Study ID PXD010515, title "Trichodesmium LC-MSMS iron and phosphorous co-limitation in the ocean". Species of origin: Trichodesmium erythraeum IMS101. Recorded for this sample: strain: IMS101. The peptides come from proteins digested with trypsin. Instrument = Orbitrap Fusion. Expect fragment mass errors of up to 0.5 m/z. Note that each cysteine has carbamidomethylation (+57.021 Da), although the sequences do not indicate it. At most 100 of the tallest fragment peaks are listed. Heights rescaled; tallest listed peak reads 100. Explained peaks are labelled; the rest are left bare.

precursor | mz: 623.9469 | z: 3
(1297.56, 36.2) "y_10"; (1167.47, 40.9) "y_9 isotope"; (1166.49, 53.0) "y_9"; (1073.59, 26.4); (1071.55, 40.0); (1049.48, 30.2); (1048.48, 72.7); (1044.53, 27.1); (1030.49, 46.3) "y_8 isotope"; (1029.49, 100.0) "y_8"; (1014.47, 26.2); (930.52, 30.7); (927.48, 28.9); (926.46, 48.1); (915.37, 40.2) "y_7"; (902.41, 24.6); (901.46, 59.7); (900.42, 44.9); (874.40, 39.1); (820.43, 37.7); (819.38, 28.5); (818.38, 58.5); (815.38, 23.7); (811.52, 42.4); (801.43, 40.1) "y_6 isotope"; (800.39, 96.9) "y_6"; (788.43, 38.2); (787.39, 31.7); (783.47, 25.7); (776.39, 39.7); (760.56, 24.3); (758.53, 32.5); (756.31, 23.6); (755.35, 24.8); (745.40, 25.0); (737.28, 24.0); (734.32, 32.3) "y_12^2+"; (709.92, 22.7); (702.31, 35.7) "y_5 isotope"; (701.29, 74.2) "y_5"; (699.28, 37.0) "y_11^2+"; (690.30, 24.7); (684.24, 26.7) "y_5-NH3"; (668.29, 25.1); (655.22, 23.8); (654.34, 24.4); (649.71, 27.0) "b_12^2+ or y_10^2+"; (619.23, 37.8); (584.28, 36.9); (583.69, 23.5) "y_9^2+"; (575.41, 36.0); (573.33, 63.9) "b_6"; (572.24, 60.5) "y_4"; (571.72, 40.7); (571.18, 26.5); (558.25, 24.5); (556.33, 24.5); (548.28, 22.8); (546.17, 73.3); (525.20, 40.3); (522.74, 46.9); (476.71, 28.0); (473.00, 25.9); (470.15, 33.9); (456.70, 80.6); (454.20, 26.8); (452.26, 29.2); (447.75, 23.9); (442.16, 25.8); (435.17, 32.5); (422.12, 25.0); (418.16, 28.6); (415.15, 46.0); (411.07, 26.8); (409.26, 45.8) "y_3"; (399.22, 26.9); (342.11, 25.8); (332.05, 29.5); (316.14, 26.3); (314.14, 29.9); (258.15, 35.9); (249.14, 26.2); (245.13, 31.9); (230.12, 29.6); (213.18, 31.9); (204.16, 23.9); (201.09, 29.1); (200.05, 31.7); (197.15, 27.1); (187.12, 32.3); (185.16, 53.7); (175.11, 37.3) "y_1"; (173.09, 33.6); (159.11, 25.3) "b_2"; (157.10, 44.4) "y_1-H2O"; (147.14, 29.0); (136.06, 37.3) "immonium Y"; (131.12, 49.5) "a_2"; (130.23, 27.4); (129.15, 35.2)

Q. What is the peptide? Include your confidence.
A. SAPM[Oxidation]AVMHNDVEYAYR
Assignment confidence: near certain, 98%